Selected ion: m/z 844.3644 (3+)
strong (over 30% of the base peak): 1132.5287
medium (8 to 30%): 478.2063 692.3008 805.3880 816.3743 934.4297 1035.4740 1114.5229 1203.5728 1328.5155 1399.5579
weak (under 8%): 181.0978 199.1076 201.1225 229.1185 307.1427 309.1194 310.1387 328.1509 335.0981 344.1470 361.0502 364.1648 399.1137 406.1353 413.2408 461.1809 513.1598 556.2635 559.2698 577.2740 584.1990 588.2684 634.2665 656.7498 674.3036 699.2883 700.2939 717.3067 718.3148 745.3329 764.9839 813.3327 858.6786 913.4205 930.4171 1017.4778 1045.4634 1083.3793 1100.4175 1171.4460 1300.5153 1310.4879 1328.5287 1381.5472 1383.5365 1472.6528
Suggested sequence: VEDKSDAANEN[-17.0265]GDAPTEIDVNGC[+57.0215]K
Estimated confidence: 65%
Lower-ranked matches: VEDKSDAAN[-17.0265]ENGDAPTEIDVNGC[+57.0215]K 5%; something else 30%
The fragments leave the site open.
Marked peaks, taking the likeliest candidate:
181.0978 int. PT-H2O
199.1076 int. PT
201.1225 a2
229.1185 b2
307.1427 y2
310.1387 int. PTE-H2O
328.1509 int. PTE
344.1470 b3
364.1648 y3
399.1137 int. EN[-17.0265]GD
461.1809 y4-NH3
478.2063 y4
556.2635 int. PTEID
559.2698 b5
577.2740 y5
674.3036 b6
692.3008 y6
700.2939 b14^2
745.3329 b7
805.3880 y7
816.3743 b8
930.4171 b9
934.4297 y8
1017.4778 y9-H2O
1035.4740 y9
1114.5229 y10-H2O
1132.5287 y10
1203.5728 y11
1300.5153 a13
1310.4879 b13-H2O
1328.5287 b13
1381.5472 b14-H2O
1399.5579 b14
1472.6528 y14

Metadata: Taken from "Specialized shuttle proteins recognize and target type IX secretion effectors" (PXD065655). The sample material stems from Flavobacterium johnsoniae. Recorded for this sample: strain: CJ1827 (streptomycin-resistant derivative of ATCC 17061); material: cell lysate; medium: Casitone Yeast Extract (CYE); extract: anti-GFP co-immunoprecipitation after DSSO cross-linking. The peptides come from proteins digested with trypsin. Acquisition was done on Q Exactive Plus. Peaks come from MaxQuant's processed lists, in which most multiply charged fragments are given as 1+.